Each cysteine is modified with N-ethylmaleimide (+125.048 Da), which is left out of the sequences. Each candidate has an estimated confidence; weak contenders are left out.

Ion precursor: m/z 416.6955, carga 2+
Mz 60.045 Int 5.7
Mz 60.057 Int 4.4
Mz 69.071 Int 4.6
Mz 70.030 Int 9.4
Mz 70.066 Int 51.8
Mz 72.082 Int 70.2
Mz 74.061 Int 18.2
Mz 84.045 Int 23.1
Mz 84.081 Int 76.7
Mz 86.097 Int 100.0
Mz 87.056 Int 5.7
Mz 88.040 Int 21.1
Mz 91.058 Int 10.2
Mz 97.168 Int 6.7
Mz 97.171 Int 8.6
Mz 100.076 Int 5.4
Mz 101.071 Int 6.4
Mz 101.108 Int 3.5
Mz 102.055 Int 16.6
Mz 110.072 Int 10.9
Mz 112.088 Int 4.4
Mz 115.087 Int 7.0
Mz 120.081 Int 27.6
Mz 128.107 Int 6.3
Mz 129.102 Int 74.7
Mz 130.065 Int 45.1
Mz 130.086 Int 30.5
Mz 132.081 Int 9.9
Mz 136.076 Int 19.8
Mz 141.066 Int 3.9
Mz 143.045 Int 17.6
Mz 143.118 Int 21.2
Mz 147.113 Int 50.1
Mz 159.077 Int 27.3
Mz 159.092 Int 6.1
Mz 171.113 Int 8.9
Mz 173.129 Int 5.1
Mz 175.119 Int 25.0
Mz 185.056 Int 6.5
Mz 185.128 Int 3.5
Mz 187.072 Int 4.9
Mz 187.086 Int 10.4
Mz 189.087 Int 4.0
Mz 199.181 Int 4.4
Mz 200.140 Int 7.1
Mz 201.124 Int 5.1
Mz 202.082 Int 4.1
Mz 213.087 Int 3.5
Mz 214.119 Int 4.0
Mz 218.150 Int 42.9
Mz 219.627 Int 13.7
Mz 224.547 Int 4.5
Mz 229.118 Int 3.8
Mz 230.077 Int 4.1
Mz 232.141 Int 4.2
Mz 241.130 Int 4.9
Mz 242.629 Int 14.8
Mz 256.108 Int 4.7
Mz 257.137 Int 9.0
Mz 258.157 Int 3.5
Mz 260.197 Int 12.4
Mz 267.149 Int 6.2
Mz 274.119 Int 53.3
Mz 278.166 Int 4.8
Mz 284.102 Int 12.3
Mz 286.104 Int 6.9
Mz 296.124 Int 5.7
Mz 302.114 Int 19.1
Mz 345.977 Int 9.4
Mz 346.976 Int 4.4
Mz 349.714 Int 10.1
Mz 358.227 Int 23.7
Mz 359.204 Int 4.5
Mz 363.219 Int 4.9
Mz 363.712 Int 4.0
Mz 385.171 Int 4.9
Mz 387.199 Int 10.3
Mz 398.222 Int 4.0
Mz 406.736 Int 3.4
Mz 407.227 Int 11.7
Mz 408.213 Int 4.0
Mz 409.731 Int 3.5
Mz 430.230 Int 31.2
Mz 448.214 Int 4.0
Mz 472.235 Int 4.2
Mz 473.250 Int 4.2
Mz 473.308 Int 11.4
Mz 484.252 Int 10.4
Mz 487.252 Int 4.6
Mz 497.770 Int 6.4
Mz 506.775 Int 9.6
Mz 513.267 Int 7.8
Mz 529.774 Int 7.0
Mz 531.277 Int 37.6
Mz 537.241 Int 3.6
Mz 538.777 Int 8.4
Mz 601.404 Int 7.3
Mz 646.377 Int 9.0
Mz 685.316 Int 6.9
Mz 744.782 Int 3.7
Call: DWTPDAK, probability 0.90
Modified residues: none | Error: +0.2 ppm | Matched intensity: 40% | Cleavages seen: 4 of 6 | Measured neutral mass: 831.376 Da | Stretches of unproven order: D1-W2, P4-D5
Ions assigned: 70.07 (P immonium), 74.06 (T immonium), 84.08 (K-NH3 immonium), 88.04 (a1), 101.11 (K immonium), 129.10 (y1-H2O), 130.09 (y1-NH3), 147.11 (y1), 159.09 (W immonium), 200.14 (y2-H2O), 201.12 (y2-NH3), 218.15 (y2), 257.14 (y5-H2O^2), 274.12 (a2), 284.10 (b2-H2O), 302.11 (b2), 385.17 (internal TPDA), 430.23 (y4), 513.27 (y5-H2O), 531.28 (y5)

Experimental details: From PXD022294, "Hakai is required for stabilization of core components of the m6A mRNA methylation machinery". organism=Drosophila melanogaster. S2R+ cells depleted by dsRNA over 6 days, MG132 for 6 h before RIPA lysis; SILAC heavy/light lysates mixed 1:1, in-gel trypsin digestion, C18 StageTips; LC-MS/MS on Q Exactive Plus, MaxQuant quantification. Conditions of this sample: strain: S2R+; material: cells; genotype: control knockdown (lacZ dsRNA). The enzyme used for digestion was trypsin. Mass spectrometer: Q Exactive Plus. Fragmentation method: HCD.